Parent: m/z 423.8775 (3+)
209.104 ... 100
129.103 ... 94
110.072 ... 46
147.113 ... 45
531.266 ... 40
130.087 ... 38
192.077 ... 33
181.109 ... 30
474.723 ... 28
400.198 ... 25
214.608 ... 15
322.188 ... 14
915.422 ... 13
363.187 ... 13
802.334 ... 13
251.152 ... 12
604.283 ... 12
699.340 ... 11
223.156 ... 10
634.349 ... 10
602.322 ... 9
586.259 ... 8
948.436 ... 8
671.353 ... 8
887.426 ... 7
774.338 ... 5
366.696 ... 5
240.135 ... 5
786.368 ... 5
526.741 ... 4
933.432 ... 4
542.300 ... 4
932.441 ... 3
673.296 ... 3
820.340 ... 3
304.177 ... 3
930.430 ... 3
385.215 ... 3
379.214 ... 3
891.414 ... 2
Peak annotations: 147.113 y1 +K, 363.187 y3 +SE, 891.414 y8, 948.436 y9 +G, 474.723 y9++, 531.266 y10++ +L, 400.198 y11+++ +H, 209.104 b2 +AH, 322.188 b3 +L, 129.103 y1-H2O, 130.087 y1-NH3, 930.430 y9-H2O, 304.177 b3-H2O, 181.109 a2, 223.156 int HL-CO, 251.152 int HL, 110.072 imm(H)
Top candidate: AHLGAERGDSEK (probable)
Molecular formula: C51H84N18O20 | Calculated mass: 1268.6109 Da | Explained intensity: 73% | Cleavages seen: 6 of 11 | Protein's organism: Mus musculus | Precursor neutral mass: 1268.611 Da | Residues whose order the peaks leave open: A5-D9, S10-E11

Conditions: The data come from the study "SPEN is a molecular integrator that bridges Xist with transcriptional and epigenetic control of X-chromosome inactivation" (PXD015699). Origin (species): Mus musculus. Experimental condition: material: nuclear extract; extract: GFP-trap immunoprecipitate. The proteins underwent trypsin digestion. Fragmentation: HCD; instrument: Q Exactive HF-X.